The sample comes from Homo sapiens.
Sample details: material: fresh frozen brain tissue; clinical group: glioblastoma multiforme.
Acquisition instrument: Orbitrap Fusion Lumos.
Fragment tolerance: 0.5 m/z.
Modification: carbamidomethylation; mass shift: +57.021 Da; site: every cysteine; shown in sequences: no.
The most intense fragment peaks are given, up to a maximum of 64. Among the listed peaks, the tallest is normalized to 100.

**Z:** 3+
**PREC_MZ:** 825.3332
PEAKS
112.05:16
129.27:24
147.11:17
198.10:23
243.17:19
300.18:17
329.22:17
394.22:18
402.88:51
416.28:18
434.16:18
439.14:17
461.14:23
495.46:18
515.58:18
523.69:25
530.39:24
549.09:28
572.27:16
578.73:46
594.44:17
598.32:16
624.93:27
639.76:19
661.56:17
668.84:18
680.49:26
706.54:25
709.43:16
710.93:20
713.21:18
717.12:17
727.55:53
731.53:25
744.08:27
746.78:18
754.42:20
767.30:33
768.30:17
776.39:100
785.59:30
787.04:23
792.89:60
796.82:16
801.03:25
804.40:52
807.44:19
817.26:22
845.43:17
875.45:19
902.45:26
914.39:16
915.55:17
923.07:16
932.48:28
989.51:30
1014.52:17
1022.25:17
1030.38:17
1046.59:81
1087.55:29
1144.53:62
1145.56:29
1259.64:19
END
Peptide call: GGGAGGSSVGTGGGGTGGVGGGAGS[+79.9663]EDSGDR
Match confidence: strong
Runners-up: GGGAGGSSVGTGGGGTGGVGGGAGSEDS[+79.9663]GDR (very weak)
Positional isomers that this scan does not fully resolve.
Modified residues: phosphorylation on S25
Calculated mass: 2472.9739 Da
Precursor error: +1.6 ppm
Source protein: E3 ubiquitin-protein ligase RING1 (RING1, Q06587)
Location: 205-235
Organism: Homo sapiens
Precursor neutral mass: 2472.978 Da
Order taken from the database: G1-A4, G6-V9, G10-V19, G22-E26, S28-R31
Fragment matches for the leading candidate: 243.17 b4 | 300.18 b5 | 329.22 y3-H2O or a6 | 402.88 y8-H3PO4²⁺ | 416.28 y4-H2O or a7 | 434.16 y4 | 495.46 y11-H3PO4²⁺ | 549.09 y5 | 578.73 b17-H2O²⁺ | 709.43 y17-H3PO4²⁺ | 787.04 y18²⁺ or b23²⁺ | 792.89 prec-H3PO4³⁺ | 804.40 y8-H3PO4 | 845.43 y7 or b12 | 875.45 y9-H3PO4 | 902.45 y8 or b13 | 923.07 y22²⁺ | 932.48 y10-H3PO4 | 989.51 y11-H3PO4 | 1030.38 y10 | 1046.59 y12-H3PO4 | 1087.55 y11 | 1144.53 y12 | 1259.64 y15-H3PO4